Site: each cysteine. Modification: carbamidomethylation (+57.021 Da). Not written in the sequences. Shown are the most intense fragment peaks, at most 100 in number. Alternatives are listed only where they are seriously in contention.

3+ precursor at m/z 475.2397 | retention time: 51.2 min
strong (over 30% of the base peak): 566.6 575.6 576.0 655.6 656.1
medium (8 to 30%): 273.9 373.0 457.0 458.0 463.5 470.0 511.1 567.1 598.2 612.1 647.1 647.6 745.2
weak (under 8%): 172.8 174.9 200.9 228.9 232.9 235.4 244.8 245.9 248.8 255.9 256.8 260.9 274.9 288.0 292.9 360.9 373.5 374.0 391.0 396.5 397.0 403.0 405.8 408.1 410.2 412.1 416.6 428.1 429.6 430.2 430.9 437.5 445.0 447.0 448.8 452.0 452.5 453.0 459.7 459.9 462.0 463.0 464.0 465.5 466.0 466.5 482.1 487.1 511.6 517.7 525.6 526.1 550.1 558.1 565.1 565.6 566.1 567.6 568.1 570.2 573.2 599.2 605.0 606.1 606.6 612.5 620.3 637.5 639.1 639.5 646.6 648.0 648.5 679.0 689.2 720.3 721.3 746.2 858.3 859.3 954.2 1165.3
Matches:
1) ICEYIFSHLNK - confident
Chemical formula: C65H98N16O18S | Monoisotopic mass: 1422.6966 Da | Mass error: +0.5 ppm | Cleavages seen: 8 of 10 | Protein: Phosphoribosylaminoimidazole-succinocarboxamide synthase (purC, A0A154ICM2) | Neutral mass: 1422.697 Da | Order taken from the database: H8-L9, N10-K11
Interpreted peaks:
260.9: y2+
273.9: b2+
373.0: y6++
403.0: b3+
457.0: b7++
511.1: y4+
566.1: b4+
566.6: y9-H2O++
575.6: y9++
598.2: y5+
599.2: y5+ iso1
647.1: y10-NH3++ or y10-H2O++
655.6: y10++
745.2: y6+
746.2: y6+ iso1
858.3: y7+
859.3: y7+ iso1

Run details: In terms of species, the sample is from Rhizobium cf. leguminosarum. Sample conditions: material: whole cell lysate; treatment: sulfoquinovose. The protease used was trypsin. The peptide ions were fragmented by CID; the mass spectrometer was LTQ Orbitrap Elite. Fragment m/z values are accurate only to about 0.5.